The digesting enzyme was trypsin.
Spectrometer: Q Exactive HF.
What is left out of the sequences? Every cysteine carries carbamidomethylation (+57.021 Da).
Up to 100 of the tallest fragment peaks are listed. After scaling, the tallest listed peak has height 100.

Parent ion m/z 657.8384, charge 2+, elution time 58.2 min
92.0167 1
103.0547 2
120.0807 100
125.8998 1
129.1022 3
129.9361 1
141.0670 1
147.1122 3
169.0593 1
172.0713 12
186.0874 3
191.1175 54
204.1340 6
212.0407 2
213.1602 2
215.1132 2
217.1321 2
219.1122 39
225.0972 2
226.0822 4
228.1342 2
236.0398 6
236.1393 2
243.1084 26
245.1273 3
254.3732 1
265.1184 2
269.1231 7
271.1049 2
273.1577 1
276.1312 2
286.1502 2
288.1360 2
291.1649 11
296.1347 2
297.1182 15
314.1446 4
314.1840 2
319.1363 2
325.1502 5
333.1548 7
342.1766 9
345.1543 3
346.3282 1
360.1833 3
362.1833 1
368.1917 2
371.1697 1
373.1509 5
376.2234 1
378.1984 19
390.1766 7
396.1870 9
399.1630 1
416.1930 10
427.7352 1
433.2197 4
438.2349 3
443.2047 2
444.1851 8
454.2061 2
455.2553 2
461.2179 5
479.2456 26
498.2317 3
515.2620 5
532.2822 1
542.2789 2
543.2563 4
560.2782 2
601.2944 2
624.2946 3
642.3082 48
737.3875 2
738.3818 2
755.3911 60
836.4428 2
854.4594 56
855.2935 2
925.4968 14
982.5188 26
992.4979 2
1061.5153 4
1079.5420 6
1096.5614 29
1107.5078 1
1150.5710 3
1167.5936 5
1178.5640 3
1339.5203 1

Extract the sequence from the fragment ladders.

With a charge of 2+, the precursor at m/z 657.8384 amounts to 1313.662 Da as a neutral molecule.

y ladder (C-terminus first), start = water + proton (19.018):
y1 147.1122: +128.0944 = K
y2 204.1340: +57.0218 = G
y3 291.1649: +87.0309 = S
y4 378.1984: +87.0335 = S
y5 479.2456: +101.0472 = T
y6 642.3082: +163.0626 = Y
y7 755.3911: +113.0829 = L/I
y8 854.4594: +99.0683 = V
y9 925.4968: +71.0374 = A
y10 982.5188: +57.0220 = G
y11 1096.5614: +114.0426 = N
y12 1167.5936: +71.0322 = A
MH+ exceeds the last y ion by 147.08, corresponding to F

Reading from the N-terminal end, the b series starts at a proton (1.007):
b2 219.1122: +218.1049 = tentatively A + F, order unknown
b3 333.1548: +114.0426 = N
b4 390.1766: +57.0218 = G
b5 461.2179: +71.0413 = A
b6 560.2782: +99.0603 = V

Match: FANGAVIYTSSGK, calculated mass 1313.662 Da. The ladders do not distinguish L from I.

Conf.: confident
Matched peaks:
imm F 120.0807
y7 755.3911
y8 854.4594
a2 191.1175
y6 642.3082
b2 219.1122
y11 1096.5614
y10 982.5188
y5 479.2456
internal ANG 243.1084
y4 378.1984
y9 925.4968
internal NG 172.0713
y3 291.1649
internal NGAV 342.1766
b5-NH3 444.1851
b3 333.1548
b4 390.1766
y11-NH3 1079.5420
y2 204.1340
b5 461.2179
b4-NH3 373.1509
y12 1167.5936
a5 433.2197
internal ANGA 314.1446
b6-NH3 543.2563
internal AN 186.0874
y6-H2O 624.2946
y4-H2O 360.1833
y1 147.1122
y1-H2O 129.1022
internal GAV 228.1342
b6 560.2782
y7-H2O 737.3875
internal VI 213.1602
internal YT 265.1184
b5-H2O 443.2047
a4 362.1833
internal VIY 376.2234
y3-H2O 273.1577
y8 2+ 427.7352